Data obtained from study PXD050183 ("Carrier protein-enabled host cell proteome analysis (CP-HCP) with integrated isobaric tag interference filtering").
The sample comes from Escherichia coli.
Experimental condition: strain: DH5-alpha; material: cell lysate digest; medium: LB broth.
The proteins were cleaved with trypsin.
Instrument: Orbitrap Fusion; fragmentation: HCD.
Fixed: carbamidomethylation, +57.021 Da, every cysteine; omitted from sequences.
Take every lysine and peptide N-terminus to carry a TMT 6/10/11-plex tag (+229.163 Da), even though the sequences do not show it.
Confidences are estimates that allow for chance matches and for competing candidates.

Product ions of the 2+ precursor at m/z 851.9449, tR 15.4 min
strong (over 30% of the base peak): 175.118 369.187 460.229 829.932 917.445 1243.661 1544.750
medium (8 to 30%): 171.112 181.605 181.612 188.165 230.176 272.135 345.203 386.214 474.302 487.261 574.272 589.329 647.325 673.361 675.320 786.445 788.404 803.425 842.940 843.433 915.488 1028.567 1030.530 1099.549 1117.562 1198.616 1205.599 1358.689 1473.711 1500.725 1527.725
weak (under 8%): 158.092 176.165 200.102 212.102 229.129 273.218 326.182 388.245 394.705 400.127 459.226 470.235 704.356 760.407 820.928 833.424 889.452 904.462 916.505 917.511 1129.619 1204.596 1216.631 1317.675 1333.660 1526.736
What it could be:
1. DDNTIEISVTPNR: 99%
Mods: only the fixed ones; Formula: C68[13C]4H120N19[15N]O27; Theoretical neutral mass: 1701.8736 Da; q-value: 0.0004; Protein: Phenylalanine--tRNA ligase beta subunit (pheT, Q8XE32); Residues: 154-166; Peptide ends: one end was not made by the enzyme; Order not fixed by the main ion series: P11-N12
Assigned peaks: 158.09 y1-NH3 | 175.12 y1 | 212.10 internal PN | 272.14 y2-NH3 | 345.20 b1 | 369.19 y3-NH3 | 386.21 y3 | 460.23 b2 | 470.24 y4-NH3 | 487.26 y4 | 574.27 b3 | 673.36 y6 | 675.32 b4 | 760.41 a5 | 786.45 y7 | 788.40 b5 | 842.94 parent-H2O^2 | 843.43 parent-NH3^2 | 889.45 a6 | 915.49 y8 | 917.45 b6 | 1028.57 y9 | 1030.53 b7 | 1099.55 b8-H2O | 1117.56 b8 | 1129.62 y10 | 1198.62 b9-H2O | 1216.63 b9 | 1243.66 y11 | 1317.68 b10 | 1358.69 y12